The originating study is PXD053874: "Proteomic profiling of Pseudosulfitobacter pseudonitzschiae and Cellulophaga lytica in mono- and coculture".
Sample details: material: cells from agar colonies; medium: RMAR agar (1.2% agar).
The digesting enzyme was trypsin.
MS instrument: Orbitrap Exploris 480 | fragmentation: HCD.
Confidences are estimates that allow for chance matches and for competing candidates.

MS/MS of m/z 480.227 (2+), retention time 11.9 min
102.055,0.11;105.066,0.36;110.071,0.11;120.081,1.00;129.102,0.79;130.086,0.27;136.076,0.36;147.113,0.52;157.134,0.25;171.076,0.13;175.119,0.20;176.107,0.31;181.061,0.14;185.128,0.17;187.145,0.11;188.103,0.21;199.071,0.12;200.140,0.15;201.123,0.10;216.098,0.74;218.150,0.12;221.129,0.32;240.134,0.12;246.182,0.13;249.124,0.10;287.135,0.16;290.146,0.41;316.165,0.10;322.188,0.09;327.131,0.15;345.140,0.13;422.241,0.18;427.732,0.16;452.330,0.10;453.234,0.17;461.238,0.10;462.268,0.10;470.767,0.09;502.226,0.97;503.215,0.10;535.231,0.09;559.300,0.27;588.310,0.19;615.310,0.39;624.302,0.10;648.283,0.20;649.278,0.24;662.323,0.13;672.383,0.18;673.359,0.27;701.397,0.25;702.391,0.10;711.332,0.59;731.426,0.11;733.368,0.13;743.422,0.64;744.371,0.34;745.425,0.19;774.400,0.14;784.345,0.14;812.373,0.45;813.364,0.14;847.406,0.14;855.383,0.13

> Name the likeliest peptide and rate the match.
NTEIPDDR [95%]

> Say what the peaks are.
102.06 = imm. E, 175.12 = y1, 188.10 = a2, 199.07 = b2-NH3, 216.10 = b2, 290.15 = y2, 327.13 = b3-H2O, 345.14 = b3, 502.23 = y4, 615.31 = y5
Probably mixed in: SQALHAGFK [z=2] - 147.11 = y1, 287.14 = b3, 422.24 = y4, 559.30 = y5, 672.38 = y6, 743.42 = y7